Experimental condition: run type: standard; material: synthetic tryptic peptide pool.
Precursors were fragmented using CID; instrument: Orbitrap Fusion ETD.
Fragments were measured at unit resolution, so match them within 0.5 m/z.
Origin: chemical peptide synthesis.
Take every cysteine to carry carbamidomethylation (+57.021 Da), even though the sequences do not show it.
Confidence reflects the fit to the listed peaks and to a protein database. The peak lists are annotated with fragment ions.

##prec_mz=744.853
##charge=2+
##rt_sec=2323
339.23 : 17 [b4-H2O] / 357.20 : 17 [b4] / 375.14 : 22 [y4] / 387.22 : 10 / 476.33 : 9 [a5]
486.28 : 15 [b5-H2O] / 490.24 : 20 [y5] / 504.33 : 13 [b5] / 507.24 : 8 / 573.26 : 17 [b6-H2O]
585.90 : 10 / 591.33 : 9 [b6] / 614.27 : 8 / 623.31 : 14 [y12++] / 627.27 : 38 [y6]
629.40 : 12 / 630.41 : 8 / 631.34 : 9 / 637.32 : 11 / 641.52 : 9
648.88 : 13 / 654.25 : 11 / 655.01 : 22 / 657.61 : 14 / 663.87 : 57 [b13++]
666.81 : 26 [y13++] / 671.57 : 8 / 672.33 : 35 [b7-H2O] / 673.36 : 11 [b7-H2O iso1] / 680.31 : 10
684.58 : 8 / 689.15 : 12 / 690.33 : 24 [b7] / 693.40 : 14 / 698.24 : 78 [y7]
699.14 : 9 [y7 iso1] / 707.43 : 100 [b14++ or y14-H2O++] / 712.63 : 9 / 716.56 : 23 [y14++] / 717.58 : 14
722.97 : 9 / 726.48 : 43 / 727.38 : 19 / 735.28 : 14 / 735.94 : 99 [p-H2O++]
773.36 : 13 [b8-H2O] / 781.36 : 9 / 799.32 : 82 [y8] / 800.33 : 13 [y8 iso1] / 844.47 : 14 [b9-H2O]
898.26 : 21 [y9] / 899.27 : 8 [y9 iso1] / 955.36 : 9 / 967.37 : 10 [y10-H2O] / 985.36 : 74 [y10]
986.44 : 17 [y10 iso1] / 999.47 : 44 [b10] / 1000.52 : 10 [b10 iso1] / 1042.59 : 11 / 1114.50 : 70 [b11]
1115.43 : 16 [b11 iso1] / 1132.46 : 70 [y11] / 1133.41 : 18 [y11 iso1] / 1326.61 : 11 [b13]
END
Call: GVSIFSVTAHDPDSG
Estimated confidence: almost certain, 99%
Modifications: none; Theoretical neutral mass: 1487.6892 Da; Explained intensity: 77%; Bonds covered: 12 of 14; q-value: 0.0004; Peptide ends: one end was not made by the enzyme; Order taken from the database: P12-D13, S14-G15